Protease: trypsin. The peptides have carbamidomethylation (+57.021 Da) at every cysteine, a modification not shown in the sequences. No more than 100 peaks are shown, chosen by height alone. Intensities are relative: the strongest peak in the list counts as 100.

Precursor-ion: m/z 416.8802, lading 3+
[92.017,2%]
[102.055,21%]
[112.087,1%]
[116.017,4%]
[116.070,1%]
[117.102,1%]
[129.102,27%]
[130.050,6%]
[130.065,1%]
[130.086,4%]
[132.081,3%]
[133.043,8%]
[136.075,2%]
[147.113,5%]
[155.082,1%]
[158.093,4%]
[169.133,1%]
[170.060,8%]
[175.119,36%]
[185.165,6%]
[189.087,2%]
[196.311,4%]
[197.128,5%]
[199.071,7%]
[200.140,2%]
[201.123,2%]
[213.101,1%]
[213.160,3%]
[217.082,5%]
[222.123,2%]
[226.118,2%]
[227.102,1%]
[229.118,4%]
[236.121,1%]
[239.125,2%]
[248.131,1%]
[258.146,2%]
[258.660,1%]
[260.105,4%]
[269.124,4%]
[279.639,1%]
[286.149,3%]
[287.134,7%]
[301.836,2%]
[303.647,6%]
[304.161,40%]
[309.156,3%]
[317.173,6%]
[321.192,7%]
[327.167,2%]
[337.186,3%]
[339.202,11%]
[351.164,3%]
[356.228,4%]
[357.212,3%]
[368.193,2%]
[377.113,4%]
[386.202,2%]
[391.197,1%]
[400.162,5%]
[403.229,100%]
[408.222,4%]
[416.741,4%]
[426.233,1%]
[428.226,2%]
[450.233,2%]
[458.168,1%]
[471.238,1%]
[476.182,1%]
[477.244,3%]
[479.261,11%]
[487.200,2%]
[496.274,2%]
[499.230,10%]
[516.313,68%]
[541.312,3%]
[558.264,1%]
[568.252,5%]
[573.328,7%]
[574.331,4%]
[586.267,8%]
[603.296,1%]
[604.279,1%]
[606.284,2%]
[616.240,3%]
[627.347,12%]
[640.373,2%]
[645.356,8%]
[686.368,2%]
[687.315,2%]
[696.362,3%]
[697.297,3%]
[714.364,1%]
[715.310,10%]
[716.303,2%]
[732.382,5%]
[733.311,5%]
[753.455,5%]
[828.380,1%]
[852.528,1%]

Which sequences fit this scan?
EKVCSELVER
Conf.: very strong

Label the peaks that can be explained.
403.229 y3, 516.313 y4, 304.161 y2, 175.119 y1, 102.055 a1, 627.347 y5-H2O, 339.202 b3-H2O, 499.230 b4-H2O, 715.310 b6-H2O, 133.043 Imm-C(cam), 645.356 y5, 586.267 b5-H2O, 199.071 internal SE-H2O, 287.134 y2-NH3, 185.165 internal LV-CO, 733.311 b6, 217.082 internal SE, 732.382 y6, 260.105 internal VC, 229.118 internal VE, 158.093 y1-NH3, 377.113 internal CSE, 286.149 y2-H2O, 213.160 internal LV, 357.212 b3, 189.087 internal SE-CO, 201.123 internal VE-CO, 386.202 y3-NH3, 258.146 b2, 258.660 y4^2, 476.182 internal VCSE, 604.279 b5, 112.087 Imm-R-NH3